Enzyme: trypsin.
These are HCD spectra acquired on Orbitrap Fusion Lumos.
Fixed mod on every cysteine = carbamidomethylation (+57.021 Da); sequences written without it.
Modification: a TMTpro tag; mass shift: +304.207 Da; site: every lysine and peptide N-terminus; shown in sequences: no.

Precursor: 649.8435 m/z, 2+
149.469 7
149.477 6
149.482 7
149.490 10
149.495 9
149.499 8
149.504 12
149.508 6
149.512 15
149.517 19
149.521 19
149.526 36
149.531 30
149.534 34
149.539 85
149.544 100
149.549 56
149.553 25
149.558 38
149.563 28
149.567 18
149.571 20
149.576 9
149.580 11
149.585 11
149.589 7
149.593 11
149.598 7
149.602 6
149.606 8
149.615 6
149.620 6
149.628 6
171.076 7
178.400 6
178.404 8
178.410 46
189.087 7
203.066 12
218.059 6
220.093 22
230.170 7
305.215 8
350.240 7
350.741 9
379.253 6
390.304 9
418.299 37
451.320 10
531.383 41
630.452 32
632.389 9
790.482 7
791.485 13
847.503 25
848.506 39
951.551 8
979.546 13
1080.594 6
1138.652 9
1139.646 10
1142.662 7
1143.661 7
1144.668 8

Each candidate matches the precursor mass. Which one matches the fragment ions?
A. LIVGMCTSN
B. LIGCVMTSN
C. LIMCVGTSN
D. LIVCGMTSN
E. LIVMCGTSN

D, which is LIVCGMTSN.

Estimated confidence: very strong, 99%
Labelled peaks: y2-NH3 203.066 | y2 220.093 | tag ion 305.215 | a1 390.304 | b1 418.299 | b2 531.383 | b3 630.452 | b4 790.482 | b5 847.503